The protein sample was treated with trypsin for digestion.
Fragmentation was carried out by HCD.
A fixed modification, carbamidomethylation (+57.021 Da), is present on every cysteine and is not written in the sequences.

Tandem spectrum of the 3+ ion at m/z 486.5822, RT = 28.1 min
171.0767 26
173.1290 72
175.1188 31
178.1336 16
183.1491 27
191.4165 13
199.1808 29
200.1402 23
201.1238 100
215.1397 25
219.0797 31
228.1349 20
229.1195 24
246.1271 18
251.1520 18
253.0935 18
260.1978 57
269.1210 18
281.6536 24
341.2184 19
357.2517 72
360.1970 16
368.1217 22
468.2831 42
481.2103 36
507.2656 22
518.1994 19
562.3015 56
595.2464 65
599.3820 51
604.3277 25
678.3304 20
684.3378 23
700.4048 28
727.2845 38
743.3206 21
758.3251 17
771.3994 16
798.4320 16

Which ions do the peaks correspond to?
y2 +LK	260.1978
y3 +P	357.2517
y5 +LE	599.3820
b3 +DDH	368.1217
b4 +I	481.2103
b5 +N	595.2464
b6 +Y	758.3251
y4-18	468.2831

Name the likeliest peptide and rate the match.
1. DDHINYTLEPLK - 99%

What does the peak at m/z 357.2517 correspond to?
m/z 357.2517: y3, the last 3 residues (PLK), charge 1+.

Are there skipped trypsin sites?
None were missed.